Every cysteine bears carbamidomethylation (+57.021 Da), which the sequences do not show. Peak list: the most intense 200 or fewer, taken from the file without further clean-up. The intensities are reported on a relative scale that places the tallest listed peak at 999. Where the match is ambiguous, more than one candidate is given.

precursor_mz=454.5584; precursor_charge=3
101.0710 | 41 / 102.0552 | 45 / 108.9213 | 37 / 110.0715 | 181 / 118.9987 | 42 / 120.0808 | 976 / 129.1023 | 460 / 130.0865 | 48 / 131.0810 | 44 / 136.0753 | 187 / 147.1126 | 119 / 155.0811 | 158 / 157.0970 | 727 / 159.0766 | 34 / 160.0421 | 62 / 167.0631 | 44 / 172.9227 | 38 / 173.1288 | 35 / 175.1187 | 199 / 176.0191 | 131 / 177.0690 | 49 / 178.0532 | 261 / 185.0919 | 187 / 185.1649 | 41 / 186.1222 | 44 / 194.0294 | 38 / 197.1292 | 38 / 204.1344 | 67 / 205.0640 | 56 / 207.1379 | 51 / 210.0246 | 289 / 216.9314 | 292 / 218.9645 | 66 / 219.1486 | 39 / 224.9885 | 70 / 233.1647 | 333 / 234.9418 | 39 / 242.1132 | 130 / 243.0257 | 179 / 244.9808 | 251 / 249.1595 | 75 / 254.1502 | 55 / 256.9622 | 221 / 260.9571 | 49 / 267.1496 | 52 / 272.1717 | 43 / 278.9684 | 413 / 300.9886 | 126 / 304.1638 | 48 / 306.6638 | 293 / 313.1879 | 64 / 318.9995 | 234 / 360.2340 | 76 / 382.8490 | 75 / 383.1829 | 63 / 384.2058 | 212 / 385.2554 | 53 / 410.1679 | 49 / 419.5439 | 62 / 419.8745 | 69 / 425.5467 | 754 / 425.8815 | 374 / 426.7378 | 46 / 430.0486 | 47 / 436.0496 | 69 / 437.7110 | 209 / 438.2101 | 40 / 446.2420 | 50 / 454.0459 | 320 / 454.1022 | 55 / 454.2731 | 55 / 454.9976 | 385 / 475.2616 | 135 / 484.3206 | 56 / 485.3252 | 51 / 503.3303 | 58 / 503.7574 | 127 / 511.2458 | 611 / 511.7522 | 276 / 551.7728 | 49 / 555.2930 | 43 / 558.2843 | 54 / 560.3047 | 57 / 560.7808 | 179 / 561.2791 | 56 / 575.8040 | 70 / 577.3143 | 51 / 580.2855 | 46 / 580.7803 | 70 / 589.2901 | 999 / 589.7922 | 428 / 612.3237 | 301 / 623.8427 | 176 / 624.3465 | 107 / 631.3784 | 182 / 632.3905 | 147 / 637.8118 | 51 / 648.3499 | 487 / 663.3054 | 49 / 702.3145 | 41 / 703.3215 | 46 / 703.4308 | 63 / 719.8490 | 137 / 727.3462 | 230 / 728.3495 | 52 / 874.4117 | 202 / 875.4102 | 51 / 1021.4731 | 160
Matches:
1. SPGVFFDHDRGK: almost certain, 99%
Theoretical neutral mass: 1360.6524 Da; Explained intensity: 52%; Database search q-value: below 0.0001; Taxon: Pseudomonas aeruginosa; Observed mass: 1360.653 Da; Residues whose order the peaks leave open: none
Identified fragments:
- y1, 147.1126
- y2, 204.1344
- y3, 360.2340
- y4, 475.2616
- y5, 612.3237
- y5^2, 306.6638
- y6, 727.3462
- y7, 874.4117
- y7^2, 437.7110
- y8^2, 511.2458
- y9^2, 560.7808
- y10^2, 589.2901
- y11^2, 637.8118
- y11^3, 425.5467
- b2, 185.0919
- b3, 242.1132
- y1-18, 129.1023
- y1-17, 130.0865
- y2-18, 186.1222
- y9-18^2, 551.7728
- y10-18^2, 580.2855
- y10-17^2, 580.7803
- a2, 157.0970
- PG internal, 155.0811
- PGV internal, 254.1502
- GVF internal, 304.1638
- FFD internal, 410.1679
- H immonium, 110.0715
- F immonium, 120.0808
- y11^3+i, 425.8815
- y7^2+i, 438.2101
- y8^2+i, 511.7522
- y9^2+i, 561.2791
- y10^2+i, 589.7922
- y6+i, 728.3495
- y7+i, 875.4102

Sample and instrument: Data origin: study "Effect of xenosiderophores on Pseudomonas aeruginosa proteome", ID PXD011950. Species sampled: Pseudomonas aeruginosa PAO1. Experimental condition: strain: PAO1; material: cell lysate; medium: iron-starvation medium. Proteins were cut into peptides with trypsin. MS/MS acquired on Q Exactive.